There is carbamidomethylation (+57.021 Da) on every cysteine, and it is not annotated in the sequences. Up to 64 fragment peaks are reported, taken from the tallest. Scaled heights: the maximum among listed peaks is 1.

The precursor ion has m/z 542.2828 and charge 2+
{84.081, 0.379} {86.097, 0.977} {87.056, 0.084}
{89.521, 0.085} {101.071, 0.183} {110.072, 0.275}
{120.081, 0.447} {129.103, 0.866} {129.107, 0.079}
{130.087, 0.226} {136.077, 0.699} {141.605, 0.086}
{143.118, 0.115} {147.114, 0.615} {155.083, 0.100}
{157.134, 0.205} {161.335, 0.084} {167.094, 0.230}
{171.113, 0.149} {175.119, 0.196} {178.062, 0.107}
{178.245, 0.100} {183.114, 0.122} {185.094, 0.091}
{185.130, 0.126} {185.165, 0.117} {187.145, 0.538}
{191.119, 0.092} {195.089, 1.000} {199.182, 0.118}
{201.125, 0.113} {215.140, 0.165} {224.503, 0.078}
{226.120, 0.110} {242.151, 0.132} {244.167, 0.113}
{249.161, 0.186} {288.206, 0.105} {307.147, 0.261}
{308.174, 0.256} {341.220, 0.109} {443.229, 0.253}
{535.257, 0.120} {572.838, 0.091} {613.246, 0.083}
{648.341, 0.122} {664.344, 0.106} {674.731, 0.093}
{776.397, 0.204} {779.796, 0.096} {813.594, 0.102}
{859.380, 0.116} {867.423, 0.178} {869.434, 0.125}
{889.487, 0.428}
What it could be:
* GHIQLDLCK, probability 99%
Modifications: only the fixed ones
Share of listed intensity explained: 51%
Bonds covered: 7 of 8
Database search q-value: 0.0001
Stretches of unproven order: G1-H2
Fragment annotation:
84.08,imm(K-NH3)
86.10,imm(L/I)
101.07,imm(Q)
110.07,imm(H)
129.10,y1-H2O
130.09,y1-NH3
147.11,y1
167.09,a2
195.09,b2
307.15,y2
308.17,b3
535.26,y4
648.34,y5
664.34,b6
776.40,y6
889.49,y7

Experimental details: The sample analysed here came from Prevotella intermedia ATCC 25611 = DSM 20706. Recorded for this sample: strain: ATCC 25611; medium: brain-heart infusion and tryptic soy broth with hemin, vitamin K and cysteine; time: 24 h growth. Enzyme: trypsin. Tandem mass spectra were obtained on Orbitrap Fusion Lumos.